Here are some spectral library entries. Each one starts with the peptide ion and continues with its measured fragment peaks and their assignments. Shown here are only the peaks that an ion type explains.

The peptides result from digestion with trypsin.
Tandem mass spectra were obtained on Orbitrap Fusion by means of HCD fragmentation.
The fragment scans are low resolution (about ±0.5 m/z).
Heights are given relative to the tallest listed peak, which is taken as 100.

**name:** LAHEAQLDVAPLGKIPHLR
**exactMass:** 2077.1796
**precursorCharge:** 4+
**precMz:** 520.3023
175.08 <68>(y1) 344.34 <100>(y9³⁺)
411.22 <59>(y7²⁺) 439.76 <66>(b8²⁺)
467.35 <51>(y8²⁺) 635.33 <53>(y5)
650.17 <92>(b6) 706.00 <34>(y13-H2O²⁺)
763.33 <38>(b7) 814.37 <27>(y15²⁺)
820.44 <60>(y7) 878.34 <76>(b8)
933.52 <18>(y8) 1030.55 <15>(y9)
1031.64 <9>(y9 iso1) 1048.49 <8>(b10)
$$$$
Probability correct: 0.99